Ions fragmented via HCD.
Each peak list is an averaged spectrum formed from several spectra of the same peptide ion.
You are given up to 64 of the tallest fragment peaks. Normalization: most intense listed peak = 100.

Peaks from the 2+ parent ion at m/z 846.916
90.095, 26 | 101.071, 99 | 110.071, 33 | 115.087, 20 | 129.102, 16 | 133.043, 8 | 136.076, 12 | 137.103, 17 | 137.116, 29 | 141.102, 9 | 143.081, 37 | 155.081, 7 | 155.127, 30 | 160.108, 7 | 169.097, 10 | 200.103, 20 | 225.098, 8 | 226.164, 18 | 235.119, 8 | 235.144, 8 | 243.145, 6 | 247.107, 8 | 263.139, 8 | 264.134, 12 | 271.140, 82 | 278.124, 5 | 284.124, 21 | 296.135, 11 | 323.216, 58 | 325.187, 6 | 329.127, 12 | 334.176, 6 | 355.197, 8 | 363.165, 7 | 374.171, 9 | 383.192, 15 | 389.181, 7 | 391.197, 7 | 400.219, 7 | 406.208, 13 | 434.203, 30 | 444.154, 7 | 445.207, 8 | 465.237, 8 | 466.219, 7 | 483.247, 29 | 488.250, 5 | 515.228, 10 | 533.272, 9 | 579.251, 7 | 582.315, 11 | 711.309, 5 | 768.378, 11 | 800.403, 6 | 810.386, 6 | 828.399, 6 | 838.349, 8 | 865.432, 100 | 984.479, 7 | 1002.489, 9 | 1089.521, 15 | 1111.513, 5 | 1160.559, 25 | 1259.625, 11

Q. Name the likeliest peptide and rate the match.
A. AAQYVASHPGEVC(+57.02)PAK(+8.01)
Chance of being right: 0.99

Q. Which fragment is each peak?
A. 865.43 -> y8 | 101.07 -> Imm-Q | 271.14 -> b3 | 323.22 -> y3 | 143.08 -> b2 | 110.07 -> Imm-H | 155.13 -> y1 | 434.20 -> b4 | 483.25 -> y4 | 137.12 -> y1-H2O | 1160.56 -> y11 | 284.12 -> int. PGE | 115.09 -> a2 | 200.10 -> int. AQ | 226.16 -> y2 | 383.19 -> int. PGEV | 1089.52 -> y10 | 406.21 -> a4 | 136.08 -> Imm-Y | 329.13 -> int. C(+57.02)PA | 768.38 -> y7 | 582.32 -> y5 | 1259.63 -> y12 | 296.14 -> int. ASH | 169.10 -> int. PA | 533.27 -> b5 | 1002.49 -> y9 | 141.10 -> int. PA-CO | 235.14 -> int. YV-CO | 235.12 -> int. HP | 263.14 -> int. YV | 225.10 -> int. SH | 465.24 -> y4-H2O | 133.04 -> Imm-C(cam) | 984.48 -> y9-H2O | 363.17 -> int. AQY | 155.08 -> int. PG | 466.22 -> y4-NH3 | 391.20 -> int. QYV | 828.40 -> b8 | 810.39 -> b8-H2O | 800.40 -> a8 | 334.18 -> int. YVA | 243.15 -> a3 | 278.12 -> int. ASH-H2O | 1111.51 -> b11

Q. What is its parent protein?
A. Alkyl hydroperoxide reductase C (ahpC, P0AE08), residues 154 to 169.